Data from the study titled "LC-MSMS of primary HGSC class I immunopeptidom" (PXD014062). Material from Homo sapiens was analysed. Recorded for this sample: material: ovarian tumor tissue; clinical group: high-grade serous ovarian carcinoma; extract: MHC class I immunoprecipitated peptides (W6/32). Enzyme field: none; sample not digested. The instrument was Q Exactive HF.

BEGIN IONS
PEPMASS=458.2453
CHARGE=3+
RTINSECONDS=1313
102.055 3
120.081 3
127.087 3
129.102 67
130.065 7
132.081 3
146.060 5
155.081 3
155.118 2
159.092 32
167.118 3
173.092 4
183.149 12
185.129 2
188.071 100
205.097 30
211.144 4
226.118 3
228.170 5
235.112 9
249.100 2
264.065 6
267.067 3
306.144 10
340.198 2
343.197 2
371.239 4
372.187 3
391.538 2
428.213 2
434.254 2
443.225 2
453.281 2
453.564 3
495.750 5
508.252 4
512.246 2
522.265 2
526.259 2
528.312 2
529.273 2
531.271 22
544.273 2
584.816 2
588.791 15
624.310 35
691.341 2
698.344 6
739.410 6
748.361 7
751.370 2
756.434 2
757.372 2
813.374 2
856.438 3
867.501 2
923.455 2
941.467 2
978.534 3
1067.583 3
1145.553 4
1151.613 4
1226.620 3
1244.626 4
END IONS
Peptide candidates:
1. KVKDGPGGKEATW (very high)
Error: -0.4 ppm; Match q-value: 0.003; Protein match: Sterol carrier protein 2 (SCP2, P22307); Position in protein: 462-474; Taxon: Homo sapiens; Precursor neutral mass: 1371.714 Da
Peak annotations: 102.055 [Imm-E]; 159.092 [Imm-W]; 205.097 [y1]; 211.144 [b2-NH3]; 228.170 [b2]; 306.144 [y2]; 340.198 [internal-PGGK]; 343.197 [internal-VKD]; 372.187 [internal-GGKE]; 434.254 [b9++]; 453.281 [b4-H2O]; 528.312 [b5]; 584.816 [b12++]; 691.341 [y6]; 739.410 [b8]; 748.361 [y7]; 867.501 [b9]; 978.534 [b10-H2O]; 1067.583 [b11]; 1145.553 [y11]; 1151.613 [b12-NH3]; 1226.620 [y12-H2O]; 1244.626 [y12]